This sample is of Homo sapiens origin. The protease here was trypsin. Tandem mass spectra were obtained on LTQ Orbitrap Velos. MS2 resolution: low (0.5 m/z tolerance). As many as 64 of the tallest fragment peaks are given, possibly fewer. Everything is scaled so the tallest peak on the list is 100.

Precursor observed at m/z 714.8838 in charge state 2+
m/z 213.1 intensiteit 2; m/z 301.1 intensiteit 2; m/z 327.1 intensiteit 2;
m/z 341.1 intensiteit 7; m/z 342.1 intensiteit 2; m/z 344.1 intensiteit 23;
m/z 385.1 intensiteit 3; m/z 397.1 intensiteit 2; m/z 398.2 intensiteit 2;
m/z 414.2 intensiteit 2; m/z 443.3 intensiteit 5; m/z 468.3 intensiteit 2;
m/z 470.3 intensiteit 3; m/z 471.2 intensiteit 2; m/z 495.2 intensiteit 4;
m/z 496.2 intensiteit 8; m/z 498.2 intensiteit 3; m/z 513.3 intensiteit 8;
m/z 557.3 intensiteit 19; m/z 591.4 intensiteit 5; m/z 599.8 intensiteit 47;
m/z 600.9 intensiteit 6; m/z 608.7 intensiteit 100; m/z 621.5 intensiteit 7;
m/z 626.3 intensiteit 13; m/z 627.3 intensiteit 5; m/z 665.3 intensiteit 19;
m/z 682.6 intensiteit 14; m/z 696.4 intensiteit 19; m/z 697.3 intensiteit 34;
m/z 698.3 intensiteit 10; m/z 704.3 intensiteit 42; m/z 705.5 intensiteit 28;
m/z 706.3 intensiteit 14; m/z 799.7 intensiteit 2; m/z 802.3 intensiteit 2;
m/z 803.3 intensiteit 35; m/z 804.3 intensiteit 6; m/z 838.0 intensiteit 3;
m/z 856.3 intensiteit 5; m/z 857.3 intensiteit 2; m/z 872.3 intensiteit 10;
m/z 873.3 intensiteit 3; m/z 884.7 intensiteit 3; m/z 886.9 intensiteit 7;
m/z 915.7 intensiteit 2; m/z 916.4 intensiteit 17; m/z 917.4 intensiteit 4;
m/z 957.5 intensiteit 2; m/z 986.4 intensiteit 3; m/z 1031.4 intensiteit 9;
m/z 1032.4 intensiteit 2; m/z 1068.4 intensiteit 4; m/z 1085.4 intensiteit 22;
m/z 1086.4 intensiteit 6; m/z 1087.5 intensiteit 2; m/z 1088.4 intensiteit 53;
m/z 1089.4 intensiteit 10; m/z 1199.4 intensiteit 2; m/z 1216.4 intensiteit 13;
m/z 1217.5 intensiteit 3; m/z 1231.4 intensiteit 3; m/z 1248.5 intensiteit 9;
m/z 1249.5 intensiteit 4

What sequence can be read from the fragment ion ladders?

The precursor ion (m/z 714.8838, charge 2+) has a neutral mass of 1427.753 Da.

Reading from the C-terminal end, the y series starts at water plus a proton (19.018):
y ion 344.1: +325.1 = a gap that this step does not resolve
y ion 443.3: +99.2 = V
y ion 557.3: +114.0 = N
y ion 704.3: +147.0 = maybe F, or M(+15.99)
y ion 803.3: +99.0 = V
y ion 916.4: +113.1 = L/I
y ion 1031.4: +115.0 = D
y ion 1088.4: +57.0 = G
y ion 1216.4: +128.0 = K/Q
Remainder from the last y ion to MH+: 212.4 = a gap that may be D + P, or L/I + V (this step gives no order)

b ladder (N-terminus first), start = proton (1.007):
b2 213.1: +212.1 = a gap that may be D + P, or L/I + V (this step gives no order)
b3 341.1: +128.0 = K/Q
b4 398.2: +57.1 = G
b5 513.3: +115.1 = D
b6 626.3: +113.0 = L/I
b8 872.3: +246.0 = a gap that may be D + M, or F + V, or M(+15.99) + V (this step gives no order)
b9 986.4: +114.1 = N
b10 1085.4: +99.0 = V
b11 1248.5: +163.1 = Y
Interval from the last b ion to the full peptide (MH+ less H2O): 162.2 = a gap that this step does not resolve

Reading, N- to C-terminus: {212.1}(K/Q)GDLV{147.0}NVY{162.2} (unresolved stretches are given as masses). I and L are not distinguished.

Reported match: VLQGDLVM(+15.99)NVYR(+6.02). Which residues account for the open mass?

VL weighs 212.152, for the gap of 212.1.
M(+15.99) weighs 147.035, for the gap of 147.0.
R(+6.02) weighs 162.121, for the gap of 162.2.
Calculated mass 1427.754 Da; observed 1427.753 Da.

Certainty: confident
Peak annotations: y10 2+ = 608.7 | y9 = 1088.4 | y10-H2O 2+ = 599.8 | y5 = 704.3 | y6 = 803.3 | a7 = 697.3 | prec-H2O 2+ = 705.5 | y2 = 344.1 | b10 = 1085.4 | y11 2+ = 665.3 | y4 = 557.3 | y7 = 916.4 | b6 = 626.3 | y10 = 1216.4 | b8 = 872.3 | y9 13C = 1089.4 | y8 = 1031.4 | b11 = 1248.5 | b5 = 513.3 | b5-NH3 = 496.2 | b3 = 341.1 | b10 13C = 1086.4 | y6 13C = 804.3 | b6 13C = 627.3 | y3 = 443.3 | y7 13C = 917.4 | b10-NH3 = 1068.4 | b11 13C = 1249.5 | b5-H2O = 495.2 | b9 = 986.4 | b8 13C = 873.3 | b11-NH3 = 1231.4 | y10 13C = 1217.5 | b4 = 398.2 | y2-NH3 = 327.1 | b2 = 213.1 | y8 13C = 1032.4